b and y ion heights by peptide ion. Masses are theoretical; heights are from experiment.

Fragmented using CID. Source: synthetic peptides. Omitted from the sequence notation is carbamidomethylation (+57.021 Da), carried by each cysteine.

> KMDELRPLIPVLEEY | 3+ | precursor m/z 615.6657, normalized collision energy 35
182.081   4.0 "y1"
188.088   0.1 "b3(2+)"
260.143   0.2 "b2"
309.152   0.1 "b5(2+)"
311.124   3.5 "y2"
375.170   0.2 "b3"
387.202   0.4 "b6(2+)"
440.166   2.2 "y3"
492.271   0.7 "b8(2+)"
504.212   0.3 "b4"
548.813   14.8 "b9(2+)"
553.250   2.6 "y4"
597.339   2.5 "b10(2+)"
646.873   13.1 "b11(2+)"
652.319   0.1 "y5"
671.392   0.2 "y11(2+)"
703.415   24.6 "b12(2+)"
749.372   8.1 "y6"
767.937   52.1 "b13(2+)"
773.397   0.3 "b6"
793.427   0.4 "y13(2+)"
832.458   100.0 "b14(2+)"
862.456   0.2 "y7"
870.450   0.1 "b7"
975.540   0.1 "y8"
983.534   0.1 "b8"
1072.593   0.1 "y9"
1096.618   0.3 "b9"

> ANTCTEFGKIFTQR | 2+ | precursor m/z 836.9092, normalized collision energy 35
287.135   5.5 "b3"
303.178   6.9 "y2"
404.225   27.7 "y3"
425.251   0.5 "y7(2+)"
447.166   3.0 "b4"
498.785   2.2 "y8(2+)"
505.224   1.2 "b9(2+)"
548.213   2.3 "b5"
551.294   100.0 "y4"
563.306   3.6 "y9(2+)"
635.300   0.9 "b11(2+)"
664.378   84.2 "y5"
677.256   7.3 "b6"
693.845   38.1 "y11(2+)"
744.369   96.4 "y12(2+)"
749.853   1.2 "b13(2+)"
792.473   40.0 "y6"
801.391   25.7 "y13(2+)"
824.324   7.6 "b7"
849.494   92.3 "y7"
881.346   2.8 "b8"
996.562   94.6 "y8"
1009.441   9.5 "b9"
1122.525   45.4 "b10"
1125.605   45.7 "y9"
1226.653   43.0 "y10"
1269.593   14.5 "b11"
1370.641   5.6 "b12"
1386.683   11.7 "y11"
1487.731   4.0 "y12"
1498.699   5.7 "b13"

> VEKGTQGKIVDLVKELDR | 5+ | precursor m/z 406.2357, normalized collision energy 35
145.577   0.1 "y2(2+)"
175.119   31.3 "y1"
179.110   0.2 "b3(2+)"
202.119   4.1 "y3(2+)"
220.794   0.1 "y5(3+)"
229.118   19.1 "b2"
253.817   1.1 "y6(3+)"
258.145   10.4 "b5(2+)"
266.640   6.1 "y4(2+)"
290.146   16.8 "y2"
291.512   9.0 "y7(3+)"
322.174   10.2 "b6(2+)"
329.854   0.6 "y8(3+)"
330.687   30.8 "y5(2+)"
347.541   11.7 "b10(3+)"
357.213   3.6 "b3"
362.877   4.3 "y9(3+)"
380.222   57.8 "y6(2+)"
385.884   35.8 "b11(3+)"
400.571   0.8 "y10(3+)"
414.235   10.0 "b4"
414.732   10.0 "b8(2+)"
423.578   5.6 "b12(3+)"
436.764   78.1 "y7(2+)"
443.270   3.3 "y11(3+)"
456.601   13.7 "b13(3+)"
462.277   58.1 "y12(3+)"
471.274   6.0 "b9(2+)"
494.277   100.0 "y8(2+)"
499.300   44.0 "b14(3+)"
504.963   17.4 "y13(3+)"
515.282   6.0 "b5"
520.809   8.8 "b10(2+)"
532.273   43.0 "y4"
538.646   5.9 "y14(3+)"
542.314   5.6 "b15(3+)"
543.811   31.4 "y9(2+)"
557.653   50.4 "y15(3+)"
578.322   25.3 "b11(2+)"
580.008   7.2 "b16(3+)"
600.351   40.5 "y16(3+)"
600.353   40.5 "y10(2+)"
634.864   27.7 "b12(2+)"
643.341   3.7 "b6"
643.365   3.7 "y17(3+)"
660.367   19.2 "y5"
664.401   1.2 "y11(2+)"
684.398   18.3 "b13(2+)"
692.912   4.2 "y12(2+)"
700.362   1.7 "b7"
759.436   2.1 "y6"
828.457   0.9 "b8"
941.541   0.5 "b9"
987.547   0.3 "y8"
1040.610   1.5 "b10"

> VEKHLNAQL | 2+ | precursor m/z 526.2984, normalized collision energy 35
229.118   22.8 "b2"
247.640   0.2 "b4(2+)"
260.160   15.2 "y2"
331.198   13.3 "y3"
357.213   3.5 "b3"
361.203   1.1 "b6(2+)"
396.722   8.5 "b7(2+)"
412.243   50.2 "y7(2+)"
445.241   17.1 "y4"
460.751   100.0 "b8(2+)"
494.272   19.0 "b4"
558.325   8.6 "y5"
607.356   58.3 "b5"
695.383   32.2 "y6"
721.399   27.8 "b6"
792.436   26.8 "b7"
823.478   42.3 "y7"
920.495   3.5 "b8"
952.521   3.4 "y8"

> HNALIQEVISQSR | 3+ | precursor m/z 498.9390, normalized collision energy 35
175.119   1.9 "y1"
218.619   0.5 "b4(2+)"
239.124   0.9 "y4(2+)"
252.109   0.1 "b2"
262.151   21.6 "y2"
275.161   2.7 "b5(2+)"
295.666   8.1 "y5(2+)"
323.146   0.5 "b3"
339.190   5.4 "b6(2+)"
345.201   5.3 "y6(2+)"
390.210   22.3 "y3"
403.711   26.4 "b7(2+)"
409.722   2.8 "y7(2+)"
436.230   6.9 "b4"
453.246   100.0 "b8(2+)"
473.751   6.2 "y8(2+)"
477.242   58.5 "y4"
509.788   38.0 "b9(2+)"
549.314   10.4 "b5"
553.304   39.1 "b10(2+)"
586.835   0.2 "y10(2+)"
590.326   65.0 "y5"
617.333   14.3 "b11(2+)"
622.354   0.4 "y11(2+)"
660.849   9.5 "b12(2+)"
677.373   5.9 "b6"
679.375   0.4 "y12(2+)"
689.394   9.4 "y6"
806.416   27.4 "b7"
818.437   6.2 "y7"
905.484   16.4 "b8"
946.495   0.2 "y8"
1018.568   1.3 "b9"
1105.600   0.2 "b10"
1233.659   0.1 "b11"